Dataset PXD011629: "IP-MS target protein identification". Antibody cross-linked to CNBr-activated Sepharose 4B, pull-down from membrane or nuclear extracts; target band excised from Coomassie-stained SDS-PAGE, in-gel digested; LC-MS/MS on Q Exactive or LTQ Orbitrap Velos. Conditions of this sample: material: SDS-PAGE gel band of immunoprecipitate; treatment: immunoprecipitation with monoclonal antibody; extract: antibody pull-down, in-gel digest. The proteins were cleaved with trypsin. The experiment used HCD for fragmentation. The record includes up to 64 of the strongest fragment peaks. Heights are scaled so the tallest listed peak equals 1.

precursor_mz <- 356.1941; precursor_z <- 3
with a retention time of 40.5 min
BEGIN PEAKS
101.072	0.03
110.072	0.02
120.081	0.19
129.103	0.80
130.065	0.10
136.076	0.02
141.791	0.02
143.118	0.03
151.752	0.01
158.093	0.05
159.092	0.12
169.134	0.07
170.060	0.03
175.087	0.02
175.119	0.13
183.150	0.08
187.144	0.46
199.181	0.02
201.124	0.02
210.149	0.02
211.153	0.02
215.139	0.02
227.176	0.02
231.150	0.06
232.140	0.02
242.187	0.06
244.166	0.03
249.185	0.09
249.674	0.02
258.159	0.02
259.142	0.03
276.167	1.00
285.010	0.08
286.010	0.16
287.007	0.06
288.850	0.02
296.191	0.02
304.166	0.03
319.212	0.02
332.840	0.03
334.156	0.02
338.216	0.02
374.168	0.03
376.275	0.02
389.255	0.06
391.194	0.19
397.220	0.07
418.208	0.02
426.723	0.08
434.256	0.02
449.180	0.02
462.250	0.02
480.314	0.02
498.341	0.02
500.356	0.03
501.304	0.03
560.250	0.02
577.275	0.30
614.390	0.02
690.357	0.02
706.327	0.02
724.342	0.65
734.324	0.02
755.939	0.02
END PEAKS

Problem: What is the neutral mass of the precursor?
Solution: 1065.560 Da, where the mass equals 3 times (m/z − 1.00728).

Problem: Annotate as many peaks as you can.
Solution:
276.17,y2
724.34,y5
187.14,a2
577.28,y4
120.08,Imm-F
391.19,y3
175.12,y1
159.09,Imm-W
426.72,y6^2
242.19,internal LK
389.26,internal LKF
158.09,y1-17
259.14,y2-17
374.17,y3-17
334.16,internal FW
706.33,y5-18
560.25,y4-17
215.14,b2
462.25,internal KFW
449.18,internal FWD
418.21,y6-17^2
258.16,y2-18

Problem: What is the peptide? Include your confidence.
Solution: TLKFWDTR - 0.99

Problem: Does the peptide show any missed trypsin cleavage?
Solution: The number of missed sites is 1: after K3.

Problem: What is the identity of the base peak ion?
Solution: The peak at m/z 276.167 belongs to y2, i.e. the last 2 residues (TR), charge 1+.